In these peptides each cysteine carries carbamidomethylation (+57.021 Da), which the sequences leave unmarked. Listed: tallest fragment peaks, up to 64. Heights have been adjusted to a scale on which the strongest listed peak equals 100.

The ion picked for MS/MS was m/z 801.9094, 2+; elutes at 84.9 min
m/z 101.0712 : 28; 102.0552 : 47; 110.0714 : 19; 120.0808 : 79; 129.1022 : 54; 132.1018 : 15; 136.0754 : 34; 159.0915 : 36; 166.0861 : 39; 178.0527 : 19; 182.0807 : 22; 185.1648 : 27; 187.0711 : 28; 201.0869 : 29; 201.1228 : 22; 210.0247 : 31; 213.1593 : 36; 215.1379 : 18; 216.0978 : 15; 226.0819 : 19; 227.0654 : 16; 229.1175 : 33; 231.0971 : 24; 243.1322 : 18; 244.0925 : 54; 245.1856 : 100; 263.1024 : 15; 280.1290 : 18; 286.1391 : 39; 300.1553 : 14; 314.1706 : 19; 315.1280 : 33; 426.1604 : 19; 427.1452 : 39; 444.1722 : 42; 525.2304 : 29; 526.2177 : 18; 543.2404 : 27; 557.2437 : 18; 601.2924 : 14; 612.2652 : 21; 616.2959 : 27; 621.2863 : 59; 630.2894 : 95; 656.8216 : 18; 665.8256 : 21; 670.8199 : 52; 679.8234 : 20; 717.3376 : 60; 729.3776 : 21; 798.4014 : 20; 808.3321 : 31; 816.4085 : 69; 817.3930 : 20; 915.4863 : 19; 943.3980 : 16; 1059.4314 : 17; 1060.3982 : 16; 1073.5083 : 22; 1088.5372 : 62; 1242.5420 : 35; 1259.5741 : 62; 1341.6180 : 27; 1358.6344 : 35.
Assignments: y2 = 245.1856, b12++ = 630.2894, b12 = 1259.5741, b12-H2O++ = 621.2863, b2 = 244.0925, b13-H2O++ = 670.8199, imm(E) = 102.0552, b4 = 444.1722, b4-NH3 = 427.1452, int. DIG = 286.1391, int. VI = 213.1593, b12-NH3 = 1242.5420, b13 = 1358.6344, int. EV = 229.1175, b3 = 315.1280, int. AE = 201.0869, b5-H2O = 525.2304, a1 = 101.0712, int. DA = 187.0711, b13-NH3 = 1341.6180, int. VI-CO = 185.1648, b5 = 543.2404, int. EV-CO = 201.1228, b10 = 1073.5083, y14-NH3++ = 729.3776, b6-H2O = 612.2652, b13++ = 679.8234, b2-H2O = 226.0819, b4-H2O = 426.1604, b5-NH3 = 526.2177, b9-NH3 = 943.3980, b2-NH3 = 227.0654, y1 = 132.1018, a2 = 216.0978, int. AEV = 300.1553
Match: QDAEVSKSDIGEVIL
Posterior probability: 90%
Modified residues: none; Elemental formula: C68H115N17O27; Theoretical neutral mass: 1601.8148 Da; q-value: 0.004; Source protein: Stress-70 protein, mitochondrial (HSPA9, P38646); Protein's organism: Homo sapiens; Stretches of unproven order: Q1-D2, S6-I10, G11-E12

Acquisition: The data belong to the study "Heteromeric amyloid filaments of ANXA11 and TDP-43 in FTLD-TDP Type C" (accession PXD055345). The sample under study is from Homo sapiens. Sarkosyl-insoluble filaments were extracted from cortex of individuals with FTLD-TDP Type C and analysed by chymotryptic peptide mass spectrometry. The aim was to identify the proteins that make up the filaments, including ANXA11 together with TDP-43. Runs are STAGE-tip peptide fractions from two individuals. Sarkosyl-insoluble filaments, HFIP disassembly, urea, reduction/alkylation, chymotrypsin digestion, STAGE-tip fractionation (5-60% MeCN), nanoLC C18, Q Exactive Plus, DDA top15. Proteolysis was carried out with chymotrypsin. These are HCD spectra acquired on Q Exactive Plus.